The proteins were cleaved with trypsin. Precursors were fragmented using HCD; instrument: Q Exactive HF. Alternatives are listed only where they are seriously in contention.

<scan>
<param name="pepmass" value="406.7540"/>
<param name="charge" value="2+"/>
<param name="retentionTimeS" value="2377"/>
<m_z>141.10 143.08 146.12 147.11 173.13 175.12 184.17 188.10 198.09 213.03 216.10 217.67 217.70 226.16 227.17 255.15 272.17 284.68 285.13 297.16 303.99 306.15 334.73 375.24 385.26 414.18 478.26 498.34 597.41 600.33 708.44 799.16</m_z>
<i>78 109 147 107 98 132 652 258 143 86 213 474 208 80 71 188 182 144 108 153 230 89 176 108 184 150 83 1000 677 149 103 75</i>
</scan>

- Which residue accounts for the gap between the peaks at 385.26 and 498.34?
  Gap: 113.08 | Match: leucine or isoleucine (L/I) | Residue mass: 113.08

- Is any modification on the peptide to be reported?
  Nope.

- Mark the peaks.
  175.12 y1+ | 188.10 a2+ | 198.09 b2-H2O+ | 216.10 b2+ | 255.15 y2-NH3+ | 272.17 y2+ | 297.16 b3-H2O+ | 385.26 y3+ | 498.34 y4+ | 597.41 y5+

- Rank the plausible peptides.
  NTVLLPR
Confidence: 0.99

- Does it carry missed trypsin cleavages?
  None were missed.

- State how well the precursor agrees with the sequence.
  The error is +2.3 ppm relative to the theoretical m/z of 406.7531.

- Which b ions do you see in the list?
  b2.